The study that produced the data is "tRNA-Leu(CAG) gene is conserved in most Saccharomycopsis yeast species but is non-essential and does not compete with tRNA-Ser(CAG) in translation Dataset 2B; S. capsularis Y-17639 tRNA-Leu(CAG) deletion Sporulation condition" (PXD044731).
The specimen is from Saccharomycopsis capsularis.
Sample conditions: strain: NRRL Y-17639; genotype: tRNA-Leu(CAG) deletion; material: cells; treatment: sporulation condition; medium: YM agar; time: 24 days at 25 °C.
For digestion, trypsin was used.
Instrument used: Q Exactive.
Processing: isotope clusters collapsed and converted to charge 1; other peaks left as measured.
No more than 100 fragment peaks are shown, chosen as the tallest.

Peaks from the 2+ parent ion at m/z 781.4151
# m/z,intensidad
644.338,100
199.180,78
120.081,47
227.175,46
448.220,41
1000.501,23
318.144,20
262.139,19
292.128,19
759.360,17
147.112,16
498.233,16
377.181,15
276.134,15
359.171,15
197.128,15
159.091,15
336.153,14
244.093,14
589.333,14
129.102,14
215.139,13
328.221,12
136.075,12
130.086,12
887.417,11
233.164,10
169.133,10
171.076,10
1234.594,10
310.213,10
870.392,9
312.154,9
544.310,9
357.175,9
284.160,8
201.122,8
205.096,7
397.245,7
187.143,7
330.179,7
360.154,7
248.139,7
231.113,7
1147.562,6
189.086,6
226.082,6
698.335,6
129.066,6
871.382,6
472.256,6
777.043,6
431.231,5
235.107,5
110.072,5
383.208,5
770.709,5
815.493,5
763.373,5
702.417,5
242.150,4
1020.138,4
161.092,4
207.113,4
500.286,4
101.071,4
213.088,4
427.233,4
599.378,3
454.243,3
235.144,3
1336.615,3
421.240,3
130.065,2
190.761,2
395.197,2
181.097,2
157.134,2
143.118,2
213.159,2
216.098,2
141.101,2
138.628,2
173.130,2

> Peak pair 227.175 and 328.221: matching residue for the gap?
The interval measures 101.046 and matches threonine (T), residue mass 101.048.

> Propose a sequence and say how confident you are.
LLTSFIQDPVWDK
Certainty: firm, 99%

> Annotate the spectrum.
mz,ion
101.071,Imm-Q
120.081,Imm-F
129.102,y1-H2O
130.086,y1-NH3
147.112,y1
159.091,Imm-W
161.092,TS-CO internal
169.133,PV-CO internal
171.076,TS-H2O internal
187.143,LT-CO internal
189.086,TS internal
197.128,PV internal
199.180,a2
207.113,SF-CO internal
215.139,LT internal
216.098,QD-CO internal
227.175,b2
235.107,SF internal
242.150,IQ internal
244.093,QD internal
262.139,y2
310.213,b3-H2O
312.154,DPV internal
318.144,TSF-H2O internal
328.221,b3
336.153,TSF internal
357.175,IQD internal
383.208,PVW internal
397.245,b4-H2O
448.220,y3
498.233,DPVW internal
544.310,b5-H2O
644.338,y5
759.360,y6
870.392,y7-NH3
887.417,y7
1000.501,y8
1147.562,y9
1234.594,y10

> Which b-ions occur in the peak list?
b2 and b3.

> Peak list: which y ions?
y1, y2, y3, y5, y6, y7, y8, y9 and y10.

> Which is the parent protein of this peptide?
Sorting nexin-3 (DASC09_051020, A0AAV5QTP5, Saccharomycopsis crataegensis), residues 141 to 153.